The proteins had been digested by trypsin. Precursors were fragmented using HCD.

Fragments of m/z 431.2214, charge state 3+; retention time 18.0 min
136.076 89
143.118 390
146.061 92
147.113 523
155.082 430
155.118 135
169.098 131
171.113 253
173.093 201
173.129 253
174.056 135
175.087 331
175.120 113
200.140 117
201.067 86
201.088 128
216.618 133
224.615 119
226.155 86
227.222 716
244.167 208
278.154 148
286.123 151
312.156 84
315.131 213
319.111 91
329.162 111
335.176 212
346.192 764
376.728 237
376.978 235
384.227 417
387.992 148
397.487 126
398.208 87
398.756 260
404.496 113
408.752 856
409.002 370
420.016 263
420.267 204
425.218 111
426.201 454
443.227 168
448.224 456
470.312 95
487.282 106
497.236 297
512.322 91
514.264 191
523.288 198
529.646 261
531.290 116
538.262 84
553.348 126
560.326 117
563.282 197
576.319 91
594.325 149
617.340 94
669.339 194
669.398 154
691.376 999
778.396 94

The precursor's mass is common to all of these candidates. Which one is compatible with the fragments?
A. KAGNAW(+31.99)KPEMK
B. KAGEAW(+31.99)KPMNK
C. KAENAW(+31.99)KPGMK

Final answer: C, KAENAW(+31.99)KPGMK. The b and y ions that match come to 4 for A, 3 for B and 10 for C.

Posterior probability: 0.90
Fragment matches:
y1 147.113
y2 278.154
y3 335.176
y4²⁺ 216.618
y5 560.326
y6 778.396
y7²⁺ 425.218
b2 200.140
b4 443.227
b5 514.264
b3-NH3 312.156
b4-NH3 426.201
b5-NH3 497.236